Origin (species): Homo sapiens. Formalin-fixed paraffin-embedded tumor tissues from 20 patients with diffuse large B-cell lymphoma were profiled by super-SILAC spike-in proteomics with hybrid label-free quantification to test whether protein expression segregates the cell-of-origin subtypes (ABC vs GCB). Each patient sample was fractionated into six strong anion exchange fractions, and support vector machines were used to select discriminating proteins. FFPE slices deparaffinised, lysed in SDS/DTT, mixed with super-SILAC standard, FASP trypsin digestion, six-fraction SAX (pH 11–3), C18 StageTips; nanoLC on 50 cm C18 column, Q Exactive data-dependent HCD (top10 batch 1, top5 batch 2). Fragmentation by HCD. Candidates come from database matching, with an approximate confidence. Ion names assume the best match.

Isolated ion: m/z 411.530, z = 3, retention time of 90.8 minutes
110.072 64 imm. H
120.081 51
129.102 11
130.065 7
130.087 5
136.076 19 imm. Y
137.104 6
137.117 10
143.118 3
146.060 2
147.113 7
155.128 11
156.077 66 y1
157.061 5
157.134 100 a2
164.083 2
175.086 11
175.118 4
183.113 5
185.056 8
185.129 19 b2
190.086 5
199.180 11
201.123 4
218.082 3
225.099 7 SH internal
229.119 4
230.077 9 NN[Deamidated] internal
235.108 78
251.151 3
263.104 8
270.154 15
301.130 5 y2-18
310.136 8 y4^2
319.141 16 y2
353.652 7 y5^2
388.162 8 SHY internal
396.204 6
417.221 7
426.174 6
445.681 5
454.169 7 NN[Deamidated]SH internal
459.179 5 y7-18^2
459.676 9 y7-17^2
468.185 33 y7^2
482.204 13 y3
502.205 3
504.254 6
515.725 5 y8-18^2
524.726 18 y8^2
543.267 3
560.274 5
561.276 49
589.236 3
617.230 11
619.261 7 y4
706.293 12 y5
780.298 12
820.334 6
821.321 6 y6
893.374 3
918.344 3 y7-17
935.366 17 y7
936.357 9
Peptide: ALLNN[Deamidated]SHYYH (70%) / ALLN[Deamidated]NSHYYH (30%)
Measured neutral mass: 1231.568 Da